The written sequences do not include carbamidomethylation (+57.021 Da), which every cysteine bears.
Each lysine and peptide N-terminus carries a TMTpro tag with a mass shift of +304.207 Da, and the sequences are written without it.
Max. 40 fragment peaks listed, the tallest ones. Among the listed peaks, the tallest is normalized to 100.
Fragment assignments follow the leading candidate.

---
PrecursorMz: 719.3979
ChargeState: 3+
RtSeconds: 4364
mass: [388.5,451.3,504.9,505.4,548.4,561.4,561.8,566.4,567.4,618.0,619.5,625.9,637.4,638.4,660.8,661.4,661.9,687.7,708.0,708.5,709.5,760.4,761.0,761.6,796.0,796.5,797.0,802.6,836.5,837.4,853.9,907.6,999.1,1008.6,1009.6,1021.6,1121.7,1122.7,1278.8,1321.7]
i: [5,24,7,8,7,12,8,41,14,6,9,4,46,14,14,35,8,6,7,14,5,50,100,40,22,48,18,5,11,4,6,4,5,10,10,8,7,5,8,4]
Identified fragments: 451.3 = y1 +K, 566.4 = y2 +D, 637.4 = y3 +A, 708.5 = y4 +A, 836.5 = y5 +Q, 907.6 = y6 +A, 709.5 = b4, 1008.6 = b7 +DAI, 504.9 = b7^2, 1121.7 = b8 +L, 561.4 = b8^2, 660.8 = b10^2 +QA, 760.4 = b12^2 +QA, 796.0 = b13^2 +A, 548.4 = y2-18, 619.5 = y3-18, 567.4 = y2 13C, 638.4 = y3 13C, 837.4 = y5 13C, 1122.7 = b8 13C
Candidate: GSYPDAILQAQAADK
Estimated confidence: 99%
Modified residues: only the fixed ones | Calculated mass: 2155.1770 Da | Intensity explained: 49% | Bonds covered: 9 of 14 | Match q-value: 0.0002 | Neutral mass: 2155.172 Da

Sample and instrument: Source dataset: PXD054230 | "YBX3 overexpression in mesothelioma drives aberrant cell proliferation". Species: Homo sapiens. For digestion, trypsin was used. Fragmentation was carried out by CID, with Orbitrap Fusion Lumos as the instrument. Low-resolution MS/MS; allow 0.5 m/z on fragment masses.